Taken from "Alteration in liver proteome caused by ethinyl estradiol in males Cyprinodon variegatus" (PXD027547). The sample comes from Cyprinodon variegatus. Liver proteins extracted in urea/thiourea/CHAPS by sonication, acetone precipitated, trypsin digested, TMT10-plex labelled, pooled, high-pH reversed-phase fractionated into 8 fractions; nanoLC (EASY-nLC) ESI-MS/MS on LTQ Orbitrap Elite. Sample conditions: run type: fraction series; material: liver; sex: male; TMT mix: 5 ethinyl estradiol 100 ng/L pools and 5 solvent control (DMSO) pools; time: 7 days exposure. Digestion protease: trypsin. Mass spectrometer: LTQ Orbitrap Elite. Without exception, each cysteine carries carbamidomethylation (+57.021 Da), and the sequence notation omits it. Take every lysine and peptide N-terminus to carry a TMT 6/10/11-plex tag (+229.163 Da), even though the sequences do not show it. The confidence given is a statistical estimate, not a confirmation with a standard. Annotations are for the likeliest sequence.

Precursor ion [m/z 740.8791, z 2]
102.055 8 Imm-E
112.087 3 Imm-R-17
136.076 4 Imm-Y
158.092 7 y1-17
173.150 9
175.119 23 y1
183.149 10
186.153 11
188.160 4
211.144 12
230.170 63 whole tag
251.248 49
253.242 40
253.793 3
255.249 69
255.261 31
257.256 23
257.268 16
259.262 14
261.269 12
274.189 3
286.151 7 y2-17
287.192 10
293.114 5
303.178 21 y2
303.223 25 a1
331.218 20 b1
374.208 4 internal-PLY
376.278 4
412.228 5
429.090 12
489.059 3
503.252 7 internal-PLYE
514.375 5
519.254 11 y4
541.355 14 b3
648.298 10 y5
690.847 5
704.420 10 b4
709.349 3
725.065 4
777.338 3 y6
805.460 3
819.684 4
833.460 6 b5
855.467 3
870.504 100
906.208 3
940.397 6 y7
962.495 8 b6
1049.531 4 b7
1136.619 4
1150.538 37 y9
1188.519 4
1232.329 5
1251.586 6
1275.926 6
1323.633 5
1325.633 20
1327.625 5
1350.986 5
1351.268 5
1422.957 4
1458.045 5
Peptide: TPLYEESEQR - confident
Formula: C61[13C]4H102N15[15N]O23; Share of listed intensity explained: 35%; Bonds covered: 8 of 9; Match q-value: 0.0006; From protein: Solute carrier family 25 member 46 (A0A3Q2EJP7); Position in protein: 60-69; Organism: Cyprinodon variegatus; Measured neutral mass: 1479.744 Da; Stretches of unproven order: P2-L3